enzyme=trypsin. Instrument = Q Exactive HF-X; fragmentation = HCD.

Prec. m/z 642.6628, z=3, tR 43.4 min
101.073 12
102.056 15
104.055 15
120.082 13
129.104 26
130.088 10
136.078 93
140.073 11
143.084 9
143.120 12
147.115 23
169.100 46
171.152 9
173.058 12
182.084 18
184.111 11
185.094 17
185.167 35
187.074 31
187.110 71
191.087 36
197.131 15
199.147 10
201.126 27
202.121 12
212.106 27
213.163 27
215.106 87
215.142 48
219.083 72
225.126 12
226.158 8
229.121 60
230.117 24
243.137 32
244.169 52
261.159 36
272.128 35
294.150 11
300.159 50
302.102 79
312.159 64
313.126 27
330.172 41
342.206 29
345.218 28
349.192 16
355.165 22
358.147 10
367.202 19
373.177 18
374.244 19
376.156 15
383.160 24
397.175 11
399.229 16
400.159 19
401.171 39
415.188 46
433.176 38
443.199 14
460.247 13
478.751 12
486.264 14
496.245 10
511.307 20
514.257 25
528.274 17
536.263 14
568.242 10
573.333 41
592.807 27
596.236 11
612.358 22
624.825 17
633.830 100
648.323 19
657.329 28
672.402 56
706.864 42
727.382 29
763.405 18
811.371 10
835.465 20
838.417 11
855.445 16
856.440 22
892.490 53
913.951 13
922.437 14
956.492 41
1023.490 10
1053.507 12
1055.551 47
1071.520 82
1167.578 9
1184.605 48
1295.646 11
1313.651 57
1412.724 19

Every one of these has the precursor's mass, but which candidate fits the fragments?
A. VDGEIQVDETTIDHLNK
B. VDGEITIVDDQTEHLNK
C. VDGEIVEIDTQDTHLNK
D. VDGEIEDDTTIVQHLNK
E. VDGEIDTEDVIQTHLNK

Candidate C. A count of matched b and y ions gives 13 for A, 13 for B, 22 for C, 13 for D and 14 for E.

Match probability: 99%
What each peak is: 215.11 b2, 302.10 internal DGE, 187.11 a2, 312.16 internal IDT-H2O, 1313.65 y11, 300.16 internal GEI, 1184.61 y10, 415.19 internal DGEI, 706.86 y12++, 956.49 y8, 330.17 internal IDT, 401.17 b4, 261.16 y2, 272.13 b3, 727.38 y6, 342.21 internal EIV, 657.33 y11++, 592.81 y10++, 129.10 y1-H2O, 514.26 b5, 383.16 b4-H2O, 147.12 y1, 612.36 y5, 856.44 y15++, 511.31 y4, 648.32 y11-H2O++, 374.24 y3, 1412.72 y12, 763.41 y13++, 373.18 a4, 399.23 internal GEIV, 102.06 Imm-E, 536.26 y9++, 486.26 a5, 913.95 y16++, 478.75 y8++, 101.07 Imm-Q, 1295.65 y11-H2O, 838.42 y7-NH3, 496.25 b5-H2O, 130.09 y1-NH3, 1167.58 y10-NH3